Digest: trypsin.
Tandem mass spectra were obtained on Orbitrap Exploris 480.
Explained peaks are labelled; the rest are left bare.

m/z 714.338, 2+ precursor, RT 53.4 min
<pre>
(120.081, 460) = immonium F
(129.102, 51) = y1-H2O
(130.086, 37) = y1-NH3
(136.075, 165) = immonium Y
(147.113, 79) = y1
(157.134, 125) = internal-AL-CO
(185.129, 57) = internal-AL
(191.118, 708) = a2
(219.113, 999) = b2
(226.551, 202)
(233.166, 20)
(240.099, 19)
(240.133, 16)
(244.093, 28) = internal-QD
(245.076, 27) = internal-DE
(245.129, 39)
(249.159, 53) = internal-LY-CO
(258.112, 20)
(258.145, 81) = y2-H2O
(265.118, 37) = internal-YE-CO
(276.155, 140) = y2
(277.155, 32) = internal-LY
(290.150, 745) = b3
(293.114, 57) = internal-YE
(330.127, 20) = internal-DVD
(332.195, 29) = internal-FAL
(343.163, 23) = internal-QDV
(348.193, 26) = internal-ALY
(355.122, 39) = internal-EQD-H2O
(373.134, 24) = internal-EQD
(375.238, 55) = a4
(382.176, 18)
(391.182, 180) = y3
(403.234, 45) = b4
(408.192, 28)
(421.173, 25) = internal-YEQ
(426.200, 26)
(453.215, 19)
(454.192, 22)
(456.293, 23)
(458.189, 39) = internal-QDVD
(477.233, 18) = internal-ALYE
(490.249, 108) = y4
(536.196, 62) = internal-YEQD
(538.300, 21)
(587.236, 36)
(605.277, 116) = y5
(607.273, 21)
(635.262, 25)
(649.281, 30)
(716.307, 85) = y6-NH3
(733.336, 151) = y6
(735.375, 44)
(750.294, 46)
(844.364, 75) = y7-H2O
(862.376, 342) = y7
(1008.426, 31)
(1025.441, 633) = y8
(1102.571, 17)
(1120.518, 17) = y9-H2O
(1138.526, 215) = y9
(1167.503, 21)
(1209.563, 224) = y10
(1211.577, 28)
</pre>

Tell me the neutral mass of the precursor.
From (m/z − 1.00728) × 2 we get 1426.661 Da.

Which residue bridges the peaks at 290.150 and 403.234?
With a residue mass of 113.084, leucine or isoleucine (L/I) matches the gap of 113.084.

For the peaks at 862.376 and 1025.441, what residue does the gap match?
Peak-to-peak difference 163.065; matches tyrosine (Y), residue mass 163.063.

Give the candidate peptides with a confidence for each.
  AFALYEQDVDEK (prob. 0.99)

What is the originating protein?
Phosphoenolpyruvate carboxykinase (ATP) (FOMPIDRAFT_1117902, S8EDA9, Fomitopsis schrenkii), residues 542 to 553.